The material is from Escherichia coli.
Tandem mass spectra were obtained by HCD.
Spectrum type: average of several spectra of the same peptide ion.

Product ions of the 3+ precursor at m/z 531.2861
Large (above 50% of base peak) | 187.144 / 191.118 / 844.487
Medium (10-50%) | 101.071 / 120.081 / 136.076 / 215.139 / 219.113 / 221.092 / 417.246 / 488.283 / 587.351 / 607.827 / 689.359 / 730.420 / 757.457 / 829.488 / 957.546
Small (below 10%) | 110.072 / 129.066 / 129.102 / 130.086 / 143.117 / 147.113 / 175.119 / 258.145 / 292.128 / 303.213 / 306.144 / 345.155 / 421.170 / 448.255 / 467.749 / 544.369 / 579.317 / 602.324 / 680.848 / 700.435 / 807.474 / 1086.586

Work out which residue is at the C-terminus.
Lysine (K).

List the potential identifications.
TLYGAEQVGEQLRK [99%]

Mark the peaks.
* 101.071 = immonium Q
* 129.066 = internal-GA
* 129.102 = y1-H2O
* 130.086 = y1-NH3
* 136.076 = immonium Y
* 147.113 = y1
* 187.144 = a2
* 215.139 = b2
* 221.092 = internal-YG
* 292.128 = internal-YGA
* 303.213 = y2
* 421.170 = internal-YGAE
* 579.317 = y10++
* 607.827 = y11++
* 680.848 = y12-NH3++
* 689.359 = y12++
* 730.420 = y6
* 829.488 = y7
* 957.546 = y8
* 1086.586 = y9

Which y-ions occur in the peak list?
y1, y2, y6, y7, y8, y9, y10, y11 and y12.

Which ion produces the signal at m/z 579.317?
Peak m/z 579.317 -> y10++: the last 10 residues (AEQVGEQLRK), charge 2+.

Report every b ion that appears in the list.
b2.